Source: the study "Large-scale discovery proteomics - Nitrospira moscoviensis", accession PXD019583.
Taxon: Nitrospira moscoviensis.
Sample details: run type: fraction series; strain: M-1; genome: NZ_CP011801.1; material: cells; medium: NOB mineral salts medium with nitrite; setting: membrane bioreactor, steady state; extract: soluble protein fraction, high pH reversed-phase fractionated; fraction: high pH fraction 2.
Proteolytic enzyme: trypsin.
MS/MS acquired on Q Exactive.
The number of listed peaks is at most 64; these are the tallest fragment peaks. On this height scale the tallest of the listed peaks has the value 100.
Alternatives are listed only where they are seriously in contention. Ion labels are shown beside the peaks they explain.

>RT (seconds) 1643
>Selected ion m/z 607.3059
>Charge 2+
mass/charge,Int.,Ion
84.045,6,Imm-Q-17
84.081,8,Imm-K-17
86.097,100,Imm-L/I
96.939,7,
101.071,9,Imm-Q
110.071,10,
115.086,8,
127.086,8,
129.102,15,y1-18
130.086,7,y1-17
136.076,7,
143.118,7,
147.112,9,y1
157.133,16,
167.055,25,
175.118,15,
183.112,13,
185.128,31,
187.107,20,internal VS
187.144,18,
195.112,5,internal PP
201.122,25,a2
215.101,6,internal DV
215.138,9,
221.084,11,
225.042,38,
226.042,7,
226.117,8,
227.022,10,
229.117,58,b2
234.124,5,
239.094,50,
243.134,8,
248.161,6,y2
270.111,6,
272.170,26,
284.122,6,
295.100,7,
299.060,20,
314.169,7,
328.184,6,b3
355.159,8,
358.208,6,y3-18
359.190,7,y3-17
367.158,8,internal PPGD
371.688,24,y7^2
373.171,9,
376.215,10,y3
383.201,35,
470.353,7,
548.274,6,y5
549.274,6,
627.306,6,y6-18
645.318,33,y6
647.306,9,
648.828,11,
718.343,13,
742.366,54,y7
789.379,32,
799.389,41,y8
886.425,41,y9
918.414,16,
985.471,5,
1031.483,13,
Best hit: LDVSGPPGDQTK
Match probability: 0.99
Modifications: none
Chemical formula: C51H84N14O20
Precursor mass error: -1.1 ppm
Bonds covered: 9 of 11
Protein: Outer membrane lipoprotein-sorting protein (NITMOv2_1466, A0A0K2GAB4)
Position in protein: 185-196
Precursor neutral mass: 1212.597 Da